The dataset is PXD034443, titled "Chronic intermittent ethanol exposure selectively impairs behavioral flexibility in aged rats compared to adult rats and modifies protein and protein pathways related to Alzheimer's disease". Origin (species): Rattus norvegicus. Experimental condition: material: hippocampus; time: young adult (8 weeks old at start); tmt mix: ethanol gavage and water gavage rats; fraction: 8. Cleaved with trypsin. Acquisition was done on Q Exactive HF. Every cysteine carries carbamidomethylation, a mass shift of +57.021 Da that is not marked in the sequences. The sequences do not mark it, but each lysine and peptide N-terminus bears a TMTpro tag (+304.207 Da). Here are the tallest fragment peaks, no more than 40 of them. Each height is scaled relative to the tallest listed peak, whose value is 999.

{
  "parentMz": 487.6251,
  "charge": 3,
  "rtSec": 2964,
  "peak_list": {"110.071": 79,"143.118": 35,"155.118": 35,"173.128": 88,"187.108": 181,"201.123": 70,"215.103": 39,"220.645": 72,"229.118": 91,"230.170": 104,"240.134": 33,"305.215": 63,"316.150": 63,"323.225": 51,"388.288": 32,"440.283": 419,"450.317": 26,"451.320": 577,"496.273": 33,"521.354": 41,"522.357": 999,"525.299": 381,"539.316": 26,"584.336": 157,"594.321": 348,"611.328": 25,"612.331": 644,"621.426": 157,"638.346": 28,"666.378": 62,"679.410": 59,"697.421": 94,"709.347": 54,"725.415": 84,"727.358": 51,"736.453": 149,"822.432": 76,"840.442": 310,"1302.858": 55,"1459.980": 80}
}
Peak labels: y1 +K (451.32); y2 +A (522.36); y3 +V (621.43); y4 +D (736.45); b2 +YG (525.30); b3 +S (612.33); b4 +L (725.42); b5 +D (840.44); b3-18 (594.32); b5-18 (822.43); a1 (440.28); a3 (584.34); a4 (697.42); int. SL-28 (173.13); int. DV-28 (187.11); int. SL (201.12); int. DV (215.10); int. LD (229.12); int. SLD (316.15); tag ion (305.22)
Ranking:
#1 YGSLDVAK | 0.99
Modified residues: only the fixed ones; Calculated mass: 1459.8532 Da; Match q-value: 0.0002; Observed mass: 1459.853 Da; Residues whose order the peaks leave open: Y1-G2